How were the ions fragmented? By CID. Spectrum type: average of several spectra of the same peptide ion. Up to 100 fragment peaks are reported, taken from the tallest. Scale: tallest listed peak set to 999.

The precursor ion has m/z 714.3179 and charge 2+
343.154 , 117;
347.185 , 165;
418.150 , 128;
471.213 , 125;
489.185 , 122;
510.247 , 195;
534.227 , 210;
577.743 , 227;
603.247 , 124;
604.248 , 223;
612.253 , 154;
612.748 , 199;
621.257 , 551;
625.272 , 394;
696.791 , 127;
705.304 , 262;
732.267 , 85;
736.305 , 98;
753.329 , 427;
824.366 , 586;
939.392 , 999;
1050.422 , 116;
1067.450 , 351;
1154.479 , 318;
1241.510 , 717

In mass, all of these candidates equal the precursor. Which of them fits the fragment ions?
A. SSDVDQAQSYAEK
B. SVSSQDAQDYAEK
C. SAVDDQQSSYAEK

It is B, SVSSQDAQDYAEK. Tally of matched b and y ions: 2 for A, 13 for B and 2 for C.

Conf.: 99%
Identified fragments: y8 = 939.392 | y11 = 1241.510 | y7 = 824.366 | y11(2+) = 621.257 | y6 = 753.329 | y5 = 625.272 | y9 = 1067.450 | y10 = 1154.479 | precursor-H2O(2+) = 705.304 | y10(2+) = 577.743 | b6 = 604.248 | y9(2+) = 534.227 | y11-NH3(2+) = 612.748 | y4 = 510.247 | y3 = 347.185 | y11-H2O(2+) = 612.253 | internal SSQD = 418.150 | b5-H2O = 471.213 | b4-H2O = 343.154 | y9-NH3 = 1050.422 | y6-NH3 = 736.305